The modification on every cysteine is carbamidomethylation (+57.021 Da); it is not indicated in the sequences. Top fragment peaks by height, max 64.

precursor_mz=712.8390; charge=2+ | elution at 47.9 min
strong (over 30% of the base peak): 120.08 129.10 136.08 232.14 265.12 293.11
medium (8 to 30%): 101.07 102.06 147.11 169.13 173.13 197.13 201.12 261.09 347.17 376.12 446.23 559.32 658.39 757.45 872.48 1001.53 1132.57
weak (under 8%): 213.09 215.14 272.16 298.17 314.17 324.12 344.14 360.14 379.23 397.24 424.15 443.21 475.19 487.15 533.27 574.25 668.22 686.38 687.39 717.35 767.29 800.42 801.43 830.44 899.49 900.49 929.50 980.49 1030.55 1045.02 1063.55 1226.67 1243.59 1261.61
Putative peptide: YEMEDVVIVDGR
Probability correct: 0.99
PTMs: none; Chemical formula: C61H97N15O22S; Precursor mass error: -1.3 ppm; Intensity explained: 65%; Bond coverage: 10 of 11; Order taken from the database: G11-R12
Peak annotations: 102.06 = imm(E), 136.08 = imm(Y), 232.14 = y_2, 261.09 = EM internal, 265.12 = a_2, 293.11 = b_2, 314.17 = DVV internal, 344.14 = EDV internal, 347.17 = y_3, 376.12 = MED internal, 379.23 = y_7++, 424.15 = b_3, 443.21 = EDVV internal, 446.23 = y_4, 475.19 = MEDV internal, 559.32 = y_5, 658.39 = y_6, 668.22 = b_5, 757.45 = y_7, 767.29 = b_6, 872.48 = y_8, 1001.53 = y_9, 1132.57 = y_10, 1243.59 = y_11-H2O, 1261.61 = y_11

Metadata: Proteins were subjected to digestion with trypsin. What were the spectra measured on? Q Exactive HF.